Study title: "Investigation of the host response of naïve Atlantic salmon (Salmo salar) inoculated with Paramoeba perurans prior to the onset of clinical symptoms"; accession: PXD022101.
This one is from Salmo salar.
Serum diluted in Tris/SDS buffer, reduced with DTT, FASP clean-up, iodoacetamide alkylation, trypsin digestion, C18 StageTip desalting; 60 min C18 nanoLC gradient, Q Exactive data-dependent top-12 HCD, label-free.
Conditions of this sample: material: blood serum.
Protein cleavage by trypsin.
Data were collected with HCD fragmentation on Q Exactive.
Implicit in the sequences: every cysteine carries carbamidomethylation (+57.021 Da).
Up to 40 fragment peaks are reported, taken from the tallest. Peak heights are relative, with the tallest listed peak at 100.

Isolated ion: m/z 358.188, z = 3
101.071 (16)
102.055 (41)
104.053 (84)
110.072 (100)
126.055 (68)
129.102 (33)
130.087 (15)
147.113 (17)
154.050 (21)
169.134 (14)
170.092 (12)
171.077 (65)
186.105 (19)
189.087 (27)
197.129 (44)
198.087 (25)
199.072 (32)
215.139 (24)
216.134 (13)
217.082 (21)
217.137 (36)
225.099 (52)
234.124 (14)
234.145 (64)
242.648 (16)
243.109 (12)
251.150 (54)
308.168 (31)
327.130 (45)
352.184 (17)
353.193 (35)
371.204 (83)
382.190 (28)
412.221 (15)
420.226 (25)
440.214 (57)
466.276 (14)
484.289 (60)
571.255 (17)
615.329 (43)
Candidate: QSEIMLHSK, probability 0.99
PTMs: none; Calculated monoisotopic mass: 1071.5383 Da; Bond coverage: 5 of 8; Protein: ferroxidase (cp, A0A1S3KL83); Location: 778-786; Species: Salmo salar; Neutral mass: 1071.542 Da
Peaks accounted for:
101.07 a1
102.06 E immonium
104.05 M immonium
110.07 H immonium
129.10 y1-H2O
130.09 y1-NH3
147.11 y1
186.11 y3++
189.09 internal-SE-CO
198.09 b2-H2O
199.07 b2-NH3
216.13 y2-H2O
217.08 internal-SE
225.10 internal-HS
234.15 y2
242.65 y4++
251.15 internal-LH
308.17 y5++
327.13 b3-H2O
352.18 precursor-H2O+++
353.19 y3-H2O
371.20 y3
382.19 internal-MLH
420.23 y7-H2O++
440.21 b4-H2O
466.28 y4-H2O
484.29 y4
571.26 b5-H2O
615.33 y5